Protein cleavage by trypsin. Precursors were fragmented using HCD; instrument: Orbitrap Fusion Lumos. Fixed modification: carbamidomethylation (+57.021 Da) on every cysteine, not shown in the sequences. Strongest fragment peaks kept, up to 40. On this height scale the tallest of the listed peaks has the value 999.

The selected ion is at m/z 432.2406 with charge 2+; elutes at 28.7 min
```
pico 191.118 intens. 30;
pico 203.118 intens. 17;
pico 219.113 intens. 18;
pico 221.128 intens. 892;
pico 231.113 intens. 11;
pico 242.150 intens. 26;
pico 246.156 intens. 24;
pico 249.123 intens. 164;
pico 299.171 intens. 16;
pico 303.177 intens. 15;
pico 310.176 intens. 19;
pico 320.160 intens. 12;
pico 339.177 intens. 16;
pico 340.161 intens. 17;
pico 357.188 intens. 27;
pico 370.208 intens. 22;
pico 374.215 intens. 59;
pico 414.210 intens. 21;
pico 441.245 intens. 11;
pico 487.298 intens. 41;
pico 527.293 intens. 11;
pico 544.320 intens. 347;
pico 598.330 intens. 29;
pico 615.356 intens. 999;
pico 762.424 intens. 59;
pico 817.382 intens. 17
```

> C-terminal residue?
Arginine [R].

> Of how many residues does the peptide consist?
A total of 8 residues.

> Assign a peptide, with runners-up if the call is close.
TFAGIQAR 99%

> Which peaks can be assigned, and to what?
- 615.356: y6
- 221.128: a2
- 544.320: y5
- 249.123: b2
- 374.215: y3
- 762.424: y7
- 487.298: y4
- 191.118: internal FA-CO
- 598.330: y6-NH3
- 357.188: y3-NH3
- 242.150: internal IQ
- 246.156: y2
- 370.208: internal AGIQ
- 219.113: internal FA
- 299.171: internal GIQ
- 320.160: b3
- 527.293: y5-NH3
- 231.113: b2-H2O

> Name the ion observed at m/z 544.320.
m/z: 544.320 | Ion: y5 | Description: the last 5 residues (GIQAR), charge 1+

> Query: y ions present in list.
y2, y3, y4, y5, y6 and y7.

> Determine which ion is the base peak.
The ion y6 accounts for m/z 615.356: the last 6 residues (AGIQAR), charge 1+.